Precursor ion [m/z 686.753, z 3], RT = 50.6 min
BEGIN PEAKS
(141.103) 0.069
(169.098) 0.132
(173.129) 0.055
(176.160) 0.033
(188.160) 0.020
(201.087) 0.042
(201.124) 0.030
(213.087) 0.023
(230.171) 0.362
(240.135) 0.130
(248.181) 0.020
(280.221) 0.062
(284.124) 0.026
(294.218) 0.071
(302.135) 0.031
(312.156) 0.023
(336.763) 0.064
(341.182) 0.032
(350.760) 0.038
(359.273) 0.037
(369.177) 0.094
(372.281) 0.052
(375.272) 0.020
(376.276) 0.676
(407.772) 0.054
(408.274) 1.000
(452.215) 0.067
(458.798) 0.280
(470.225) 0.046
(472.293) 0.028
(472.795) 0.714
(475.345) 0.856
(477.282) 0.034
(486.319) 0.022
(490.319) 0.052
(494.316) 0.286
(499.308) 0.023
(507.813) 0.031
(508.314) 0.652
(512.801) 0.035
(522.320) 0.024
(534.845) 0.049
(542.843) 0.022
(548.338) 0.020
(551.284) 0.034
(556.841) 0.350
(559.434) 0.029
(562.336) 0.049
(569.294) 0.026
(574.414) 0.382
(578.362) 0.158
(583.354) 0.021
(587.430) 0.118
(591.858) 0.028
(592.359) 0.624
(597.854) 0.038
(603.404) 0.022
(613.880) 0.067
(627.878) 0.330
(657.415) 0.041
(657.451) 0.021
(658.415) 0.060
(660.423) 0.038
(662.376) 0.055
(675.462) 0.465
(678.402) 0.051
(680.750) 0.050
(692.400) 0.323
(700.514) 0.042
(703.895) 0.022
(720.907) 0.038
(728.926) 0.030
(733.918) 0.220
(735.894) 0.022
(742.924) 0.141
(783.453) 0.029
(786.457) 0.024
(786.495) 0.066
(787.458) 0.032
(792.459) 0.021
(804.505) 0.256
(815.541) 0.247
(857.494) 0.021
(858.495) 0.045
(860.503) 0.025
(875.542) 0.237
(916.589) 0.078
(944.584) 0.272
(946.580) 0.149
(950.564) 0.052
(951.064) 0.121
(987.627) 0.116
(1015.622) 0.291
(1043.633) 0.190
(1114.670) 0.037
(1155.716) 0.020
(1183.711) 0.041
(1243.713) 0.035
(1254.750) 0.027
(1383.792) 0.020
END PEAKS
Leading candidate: [TMT6plex]-K[TMT6plex]IDEAPAAETVVK[TMT6plex] [very strong, 99%]
Elemental formula: C84[13C]12H163N18[15N]3O27 | Matched intensity: 81% | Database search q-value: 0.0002 | Organism: Drosophila melanogaster | Measured neutral mass: 2057.237 Da | Order not fixed by the main ion series: none
Assignments: 141.103: internal-AP-CO; 169.098: internal-AP; 173.129: internal-TV-CO; 201.087: internal-EA; 201.124: internal-TV; 230.171: whole tag; 240.135: internal-APA; 284.124: internal-AET-H2O; 294.218: b1++; 302.135: internal-AET; 350.760: b2++; 369.177: internal-EAPA; 376.276: y1; 408.274: b3++; 470.225: internal-PAAET; 472.795: b4++; 475.345: y2; 499.308: b5-H2O++; 508.314: b5++; 522.320: y8++; 556.841: b6++; 559.434: a1; 569.294: internal-PAAETV; 574.414: y3; 583.354: b7-H2O++; 587.430: b1; 592.359: b7++; 627.878: b8++; 657.451: y4-H2O; 675.462: y4; 680.750: precursor-H2O+++; 692.400: b9++; 700.514: b2; 733.918: b10-H2O++; 742.924: b10++; 783.453: b11-H2O++; 786.495: y5-H2O; 792.459: b11++; 804.505: y5; 815.541: b3; 875.542: y6; 916.589: a4; 944.584: b4; 946.580: y7; 987.627: a5; 1015.622: b5; 1043.633: y8; 1114.670: y9; 1155.716: a7; 1183.711: b7; 1243.713: y10; 1254.750: b8; 1383.792: b9

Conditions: The sample under study is from Drosophila melanogaster. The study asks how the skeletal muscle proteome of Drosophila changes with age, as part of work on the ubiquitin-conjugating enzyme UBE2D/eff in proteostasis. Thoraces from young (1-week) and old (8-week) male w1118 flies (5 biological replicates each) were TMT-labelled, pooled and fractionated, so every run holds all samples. The proteins had been digested by trypsin. MS/MS on Orbitrap Fusion, fragmentation by HCD.